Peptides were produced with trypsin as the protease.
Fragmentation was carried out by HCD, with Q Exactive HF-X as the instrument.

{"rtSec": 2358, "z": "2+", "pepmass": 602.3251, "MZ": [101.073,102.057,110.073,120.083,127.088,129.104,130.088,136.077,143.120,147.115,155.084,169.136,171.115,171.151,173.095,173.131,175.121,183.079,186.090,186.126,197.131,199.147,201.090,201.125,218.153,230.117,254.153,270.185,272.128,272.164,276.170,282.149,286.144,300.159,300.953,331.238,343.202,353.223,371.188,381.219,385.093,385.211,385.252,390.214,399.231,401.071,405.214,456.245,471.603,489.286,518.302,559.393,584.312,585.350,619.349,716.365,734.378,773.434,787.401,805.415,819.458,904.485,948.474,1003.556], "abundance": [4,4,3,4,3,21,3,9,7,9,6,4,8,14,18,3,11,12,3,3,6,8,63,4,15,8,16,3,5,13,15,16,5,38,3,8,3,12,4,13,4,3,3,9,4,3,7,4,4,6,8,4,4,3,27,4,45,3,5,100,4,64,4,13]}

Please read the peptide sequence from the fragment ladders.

The precursor, m/z 602.3251 with charge state 2+, has neutral mass 1202.636 Da.

With water plus a proton (19.018) as the starting point, the y ladder from the C-terminus reads:
y1 175.121: +156.103 = R
y2 276.170: +101.049 = T
y3 405.214: +129.044 = E
y4 518.302: +113.088 = L/I
y5 619.349: +101.047 = T
y6 734.378: +115.029 = D
y7 805.415: +71.037 = A
y8 904.485: +99.070 = V
y9 1003.556: +99.071 = V
Delta (MH+ - last y): 200.09 = possibly A + E (order not shown)

The b series is read from the N-terminus and starts from a proton (1.007):
b2 201.090: +200.083 = possibly A + E (order not shown)
b3 300.159: +99.069 = V
b4 399.231: +99.072 = V

These singly charged ions give only part of the sequence: (200.083 Da)VVADTLETR. Leu and Ile weigh the same, so both are written L.

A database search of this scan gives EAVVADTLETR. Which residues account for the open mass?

EA weighs 200.080, for the gap of 200.083.
Whole peptide: calculated 1202.614 Da, measured 1202.636.

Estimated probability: 99%
Explained peaks:
- y1, 175.121
- y2, 276.170
- y3, 405.214
- y4, 518.302
- y5, 619.349
- y6, 734.378
- y7, 805.415
- y8, 904.485
- y9, 1003.556
- b2, 201.090
- b3, 300.159
- b4, 399.231
- y6-18, 716.365
- y7-18, 787.401
- b2-18, 183.079
- b3-18, 282.149
- b4-18, 381.219
- a1, 102.057
- a2, 173.095
- a3, 272.164
- internal-AV-28, 143.120
- internal-AV, 171.115
- internal-VV-28, 171.151
- internal-VV, 199.147
- internal-AVV, 270.185
- internal-VAD, 286.144
- internal-VVAD, 385.211